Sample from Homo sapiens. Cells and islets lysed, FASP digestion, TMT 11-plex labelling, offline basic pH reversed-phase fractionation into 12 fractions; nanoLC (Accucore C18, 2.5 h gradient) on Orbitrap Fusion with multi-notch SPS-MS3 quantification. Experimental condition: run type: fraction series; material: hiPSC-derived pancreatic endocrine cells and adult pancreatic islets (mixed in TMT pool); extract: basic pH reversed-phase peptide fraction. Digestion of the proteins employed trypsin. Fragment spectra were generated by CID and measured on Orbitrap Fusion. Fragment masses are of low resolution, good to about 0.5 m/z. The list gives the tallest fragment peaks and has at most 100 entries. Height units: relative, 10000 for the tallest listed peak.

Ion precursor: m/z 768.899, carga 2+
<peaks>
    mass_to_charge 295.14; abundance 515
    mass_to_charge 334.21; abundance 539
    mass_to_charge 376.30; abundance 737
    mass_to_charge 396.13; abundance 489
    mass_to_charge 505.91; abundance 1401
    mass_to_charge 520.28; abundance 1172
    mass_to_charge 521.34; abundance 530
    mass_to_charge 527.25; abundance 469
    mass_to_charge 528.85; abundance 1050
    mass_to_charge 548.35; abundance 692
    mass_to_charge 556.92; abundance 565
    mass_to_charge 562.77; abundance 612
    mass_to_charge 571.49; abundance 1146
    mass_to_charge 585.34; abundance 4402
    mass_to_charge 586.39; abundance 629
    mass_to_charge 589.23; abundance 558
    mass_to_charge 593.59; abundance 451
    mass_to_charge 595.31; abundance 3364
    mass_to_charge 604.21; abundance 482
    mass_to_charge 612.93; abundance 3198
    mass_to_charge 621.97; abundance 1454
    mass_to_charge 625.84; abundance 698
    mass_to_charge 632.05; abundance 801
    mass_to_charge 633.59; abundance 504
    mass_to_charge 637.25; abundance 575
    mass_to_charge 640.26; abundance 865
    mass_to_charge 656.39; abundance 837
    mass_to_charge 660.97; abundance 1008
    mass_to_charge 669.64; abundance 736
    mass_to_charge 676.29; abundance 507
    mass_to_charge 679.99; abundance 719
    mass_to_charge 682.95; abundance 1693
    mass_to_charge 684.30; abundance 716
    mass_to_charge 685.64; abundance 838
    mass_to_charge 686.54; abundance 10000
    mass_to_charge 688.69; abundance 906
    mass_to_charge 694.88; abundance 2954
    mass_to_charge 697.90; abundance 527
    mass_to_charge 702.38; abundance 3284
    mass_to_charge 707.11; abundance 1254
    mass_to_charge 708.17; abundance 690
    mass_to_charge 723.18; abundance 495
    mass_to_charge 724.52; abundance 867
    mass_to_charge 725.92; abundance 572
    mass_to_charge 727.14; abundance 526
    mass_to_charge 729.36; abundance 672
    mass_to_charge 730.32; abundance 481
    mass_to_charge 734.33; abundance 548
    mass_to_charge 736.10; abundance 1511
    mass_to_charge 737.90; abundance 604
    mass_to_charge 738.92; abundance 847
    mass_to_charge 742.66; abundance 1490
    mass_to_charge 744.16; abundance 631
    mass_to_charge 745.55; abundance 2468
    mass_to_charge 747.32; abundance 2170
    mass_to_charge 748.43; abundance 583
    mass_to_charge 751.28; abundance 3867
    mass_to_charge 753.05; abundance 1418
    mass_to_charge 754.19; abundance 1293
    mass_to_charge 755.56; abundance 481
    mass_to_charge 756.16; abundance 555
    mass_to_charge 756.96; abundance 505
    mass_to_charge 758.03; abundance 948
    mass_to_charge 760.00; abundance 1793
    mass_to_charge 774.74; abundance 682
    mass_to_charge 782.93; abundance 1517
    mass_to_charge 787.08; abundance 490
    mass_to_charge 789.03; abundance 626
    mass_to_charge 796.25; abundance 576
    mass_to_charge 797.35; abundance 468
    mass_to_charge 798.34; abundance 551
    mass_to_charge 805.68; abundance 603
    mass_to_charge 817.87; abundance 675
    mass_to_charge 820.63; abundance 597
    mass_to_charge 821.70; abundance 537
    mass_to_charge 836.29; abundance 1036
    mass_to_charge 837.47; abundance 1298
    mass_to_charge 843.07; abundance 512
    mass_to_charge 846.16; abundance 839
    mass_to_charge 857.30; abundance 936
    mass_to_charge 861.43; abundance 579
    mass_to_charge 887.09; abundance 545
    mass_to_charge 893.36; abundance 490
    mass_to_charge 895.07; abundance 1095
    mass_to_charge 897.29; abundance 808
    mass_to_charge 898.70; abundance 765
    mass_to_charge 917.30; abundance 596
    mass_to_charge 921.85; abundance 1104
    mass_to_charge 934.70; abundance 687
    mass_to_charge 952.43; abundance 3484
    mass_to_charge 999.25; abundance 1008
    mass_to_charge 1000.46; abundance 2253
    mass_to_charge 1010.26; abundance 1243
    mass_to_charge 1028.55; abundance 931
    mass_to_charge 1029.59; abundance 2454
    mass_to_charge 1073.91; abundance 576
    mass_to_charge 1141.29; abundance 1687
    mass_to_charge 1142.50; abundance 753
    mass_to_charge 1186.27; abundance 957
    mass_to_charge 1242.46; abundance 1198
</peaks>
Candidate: [TMT6plex]-QQVPTNLMTFE (probable, 95%)
Elemental formula: C65[13C]4H110N15[15N]O21S; Theoretical neutral mass: 1535.7857 Da; Intensity explained: 14%; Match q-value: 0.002; Species: Homo sapiens; Observed mass: 1535.783 Da; Order not shown by the fragments: Q1-V3, P4-N6, F10-E11
Assignments:
y(2): 295.14
y(3): 396.13
y(4): 527.25
b(3): 585.34
b(3) M+1: 586.39
y(5): 640.26
p-H2O(2+): 760.00
b(6): 897.29
y(8): 952.43
b(7): 1010.26
b(9): 1242.46